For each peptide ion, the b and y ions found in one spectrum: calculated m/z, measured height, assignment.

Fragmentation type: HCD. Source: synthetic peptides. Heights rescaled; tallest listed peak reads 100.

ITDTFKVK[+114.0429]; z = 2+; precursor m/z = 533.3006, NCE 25
215.139 41 [b2+]
261.156 11 [y1+]
330.166 6 [b3+]
360.224 9 [y2+]
368.721 1 [y5++]
426.235 2 [y6++]
431.214 6 [b4+]
476.759 12 [y7++]
488.319 12 [y3+]
578.282 2 [b5+]
635.388 22 [y4+]
706.377 2 [b6+]
736.435 25 [y5+]
805.445 6 [b7+]
851.462 100 [y6+]
952.510 51 [y7+]

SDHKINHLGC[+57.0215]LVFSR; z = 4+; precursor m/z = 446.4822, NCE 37
175.119 26 [y1+]
203.066 2 [b2+]
205.113 2 [y3++]
262.151 18 [y2+]
340.125 10 [b3+]
391.205 8 [y6++]
409.219 100 [y3+]
416.707 11 [b7++]
468.220 4 [b4+]
473.249 10 [b8++]
501.759 14 [b9++]
508.288 22 [y4+]
581.304 3 [b5+]
581.775 14 [b10++]
621.372 2 [y5+]
638.317 2 [b11++]
695.347 3 [b6+]
832.406 4 [b7+]

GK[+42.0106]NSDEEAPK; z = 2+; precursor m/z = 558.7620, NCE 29
147.113 4 [y1+]
228.134 57 [b2+]
244.166 34 [y2+]
315.203 12 [y3+]
342.177 8 [b3+]
429.209 2 [b4+]
444.245 5 [y4+]
530.251 7 [y9++]
544.236 1 [b5+]
573.288 7 [y5+]
688.315 10 [y6+]
775.347 27 [y7+]
873.358 8 [b8+]
889.390 100 [y8+]

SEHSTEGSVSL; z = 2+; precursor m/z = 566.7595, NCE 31
132.102 31 [y1+]
219.134 100 [y2+]
354.141 10 [b3+]
408.162 11 [b8++]
441.173 11 [b4+]
671.263 11 [b6+]
728.285 18 [b7+]
815.317 41 [b8+]
914.385 11 [b9+]
1001.417 9 [b10+]

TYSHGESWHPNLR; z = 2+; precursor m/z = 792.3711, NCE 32
175.119 45 [y1+]
489.209 18 [b4+]
499.299 100 [y4+]
616.800 64 [y10++]
636.358 45 [y5+]
660.316 36 [y11++]
675.273 9 [b6+]
822.437 18 [y6+]
909.469 55 [y7+]
948.385 9 [b8+]
1038.512 45 [y8+]
1085.443 9 [b9+]
1095.533 100 [y9+]
1232.592 18 [y10+]
1319.624 18 [y11+]

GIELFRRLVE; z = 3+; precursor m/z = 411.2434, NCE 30
148.060 2 [y1+]
171.113 4 [b2+]
410.245 2 [y6++]
466.787 23 [y7++]
531.309 100 [y8++]
587.851 1 [y9++]

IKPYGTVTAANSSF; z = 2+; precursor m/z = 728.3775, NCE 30
166.086 100 [y1+]
242.186 57 [b2+]
253.118 84 [y2+]
340.150 13 [y3+]
454.193 5 [y4+]
466.266 7 [b9++]
525.230 4 [y5+]
558.806 8 [b11++]
602.322 14 [b12++]
697.315 7 [y7+]
759.440 17 [b7+]
860.488 13 [b8+]
931.525 24 [b9+]
1002.562 43 [b10+]
1116.605 26 [b11+]
1203.637 16 [b12+]
1214.569 22 [y12+]

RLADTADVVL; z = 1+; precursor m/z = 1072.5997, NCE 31
270.192 4 [b2+]
341.230 4 [b3+]
456.257 63 [b4+]
557.304 3 [b5+]
628.341 5 [b6+]
743.368 100 [b7+]
842.437 9 [b8+]
941.505 9 [b9+]

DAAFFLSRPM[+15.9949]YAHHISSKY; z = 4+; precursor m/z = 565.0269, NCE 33
182.081 36 [y1+]
187.071 100 [b2+]
258.108 52 [b3+]
310.176 7 [y2+]
367.695 14 [y6++]
397.208 3 [y3+]
405.177 5 [b4+]
436.225 3 [y7++]
484.240 9 [y4+]
502.582 2 [y12+++]
531.593 8 [y13+++]
552.245 1 [b5+]
569.287 18 [y14+++]
597.324 18 [y5+]
618.310 36 [y15+++]
667.333 15 [y16+++]
675.319 2 [y11++]
691.012 5 [y17+++]
734.383 5 [y6+]
753.370 1 [y12++]
796.886 8 [y13++]
853.428 12 [y14++]
871.442 2 [y7+]
926.962 11 [y15++]